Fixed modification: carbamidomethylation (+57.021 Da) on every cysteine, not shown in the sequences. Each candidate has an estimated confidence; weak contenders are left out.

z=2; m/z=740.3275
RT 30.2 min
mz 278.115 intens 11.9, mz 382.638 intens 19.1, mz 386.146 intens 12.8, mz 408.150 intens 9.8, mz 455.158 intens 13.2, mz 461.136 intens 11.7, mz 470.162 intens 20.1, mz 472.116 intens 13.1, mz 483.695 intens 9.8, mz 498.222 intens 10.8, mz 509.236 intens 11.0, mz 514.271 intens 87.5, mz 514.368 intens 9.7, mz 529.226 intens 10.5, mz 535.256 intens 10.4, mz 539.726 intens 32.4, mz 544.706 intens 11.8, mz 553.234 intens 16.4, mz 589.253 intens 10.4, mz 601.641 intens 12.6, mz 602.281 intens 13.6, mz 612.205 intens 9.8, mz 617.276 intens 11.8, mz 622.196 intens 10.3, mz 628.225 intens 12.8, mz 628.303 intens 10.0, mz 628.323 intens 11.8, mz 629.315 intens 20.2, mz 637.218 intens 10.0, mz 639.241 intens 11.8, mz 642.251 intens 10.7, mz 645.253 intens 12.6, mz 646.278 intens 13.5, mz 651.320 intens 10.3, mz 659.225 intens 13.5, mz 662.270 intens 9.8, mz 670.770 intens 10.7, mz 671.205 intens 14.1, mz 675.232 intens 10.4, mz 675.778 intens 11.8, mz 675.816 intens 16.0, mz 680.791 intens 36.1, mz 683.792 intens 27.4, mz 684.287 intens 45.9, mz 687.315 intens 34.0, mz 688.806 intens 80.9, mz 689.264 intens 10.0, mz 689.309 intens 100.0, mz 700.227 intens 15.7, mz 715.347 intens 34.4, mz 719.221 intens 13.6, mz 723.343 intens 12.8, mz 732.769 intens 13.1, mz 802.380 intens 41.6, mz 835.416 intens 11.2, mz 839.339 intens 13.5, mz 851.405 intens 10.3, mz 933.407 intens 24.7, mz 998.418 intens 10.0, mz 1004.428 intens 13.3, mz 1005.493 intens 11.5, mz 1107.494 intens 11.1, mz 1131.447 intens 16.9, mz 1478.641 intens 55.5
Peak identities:
m/z 514.27: y4+
m/z 628.32: y5+
m/z 715.35: y6+
m/z 802.38: y7+
m/z 933.41: y8+
m/z 1107.49: y10+
m/z 683.79: y13++
m/z 529.23: b6-H2O+
Suggested sequence: ISGDSSMSSNPQNR - 0.99
PTMs: none | Molecular formula: C56H94N20O25S | Calculated monoisotopic mass: 1478.6420 Da | Mass error: -1.0 ppm | Bonds covered: 7 of 13 | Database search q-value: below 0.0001 | From protein: Succinate-semialdehyde dehydrogenase [NADP(+)] 1 (ssd1, Q9US47) | Residues whose order the peaks leave open: S2-D4, P11-R14

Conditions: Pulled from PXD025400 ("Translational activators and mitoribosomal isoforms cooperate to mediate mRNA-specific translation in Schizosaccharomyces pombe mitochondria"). In terms of species, the sample is from Schizosaccharomyces pombe 927. Sample details: material: mitochondria; extract: anti-cMyc immunoprecipitate. Protease used: trypsin. Measurements were performed with timsTOF Pro as the instrument.